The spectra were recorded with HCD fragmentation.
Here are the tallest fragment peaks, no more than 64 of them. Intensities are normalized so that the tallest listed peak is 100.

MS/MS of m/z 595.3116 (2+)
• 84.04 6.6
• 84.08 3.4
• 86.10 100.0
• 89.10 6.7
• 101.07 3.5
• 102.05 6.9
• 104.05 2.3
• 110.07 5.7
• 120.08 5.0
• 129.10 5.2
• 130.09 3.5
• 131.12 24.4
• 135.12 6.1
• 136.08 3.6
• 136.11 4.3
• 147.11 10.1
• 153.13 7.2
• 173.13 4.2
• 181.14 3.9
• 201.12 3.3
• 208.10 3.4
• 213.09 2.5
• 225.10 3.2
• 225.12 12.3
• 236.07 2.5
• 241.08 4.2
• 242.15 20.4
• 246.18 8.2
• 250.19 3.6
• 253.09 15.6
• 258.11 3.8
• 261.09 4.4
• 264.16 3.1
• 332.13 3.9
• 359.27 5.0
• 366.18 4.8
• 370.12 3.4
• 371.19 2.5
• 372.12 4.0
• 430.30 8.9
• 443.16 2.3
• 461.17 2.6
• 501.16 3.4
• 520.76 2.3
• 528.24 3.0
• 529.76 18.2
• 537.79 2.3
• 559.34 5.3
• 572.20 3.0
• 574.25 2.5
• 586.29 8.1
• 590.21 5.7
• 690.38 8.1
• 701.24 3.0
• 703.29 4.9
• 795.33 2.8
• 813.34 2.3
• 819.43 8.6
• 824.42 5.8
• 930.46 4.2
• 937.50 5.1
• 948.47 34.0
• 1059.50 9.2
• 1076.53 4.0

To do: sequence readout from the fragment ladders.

Precursor record: m/z 595.3116 | charge 2+ | neutral mass 1188.609 Da.

Reading from the C-terminal end, the y series starts at water plus a proton (19.018):
y1 147.11: +128.09 = K
y2 246.18: +99.07 = V
y3 359.27: +113.09 = L/I
y4 430.30: +71.03 = A
y5 559.34: +129.04 = E
y6 690.38: +131.04 = M
y7 819.43: +129.05 = E
y8 948.47: +129.04 = E
y9 1076.53: +128.06 = Q
Going from the last y ion to the whole peptide (MH+): 113.09 = L/I

b series from the N-terminal end, starting value H+ (1.007):
b2 242.15: +241.14 = a gap (could be L/I + Q, in either order)
b3 371.19: +129.04 = E

The peptide in the match is IQEEMEALVK, at 1188.606 Da by calculation. Caveat: nothing in these steps tells L from I.

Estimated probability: 0.99
Peak labels: 147.11 is y1, 246.18 is y2, 359.27 is y3, 430.30 is y4, 559.34 is y5, 690.38 is y6, 819.43 is y7, 948.47 is y8, 1076.53 is y9, 242.15 is b2, 371.19 is b3, 129.10 is y1-H2O, 130.09 is y1-NH3, 930.46 is y8-H2O, 1059.50 is y9-NH3, 529.76 is y9-H2O^2, 225.12 is b2-NH3, 813.34 is b7-H2O, 258.11 is internal QE, 261.09 is internal EM, 332.13 is internal MEA, 461.17 is internal EMEA, 84.04 is immonium E-H2O, 84.08 is immonium K-NH3, 86.10 is immonium L/I, 101.07 is immonium Q, 102.05 is immonium E, 104.05 is immonium M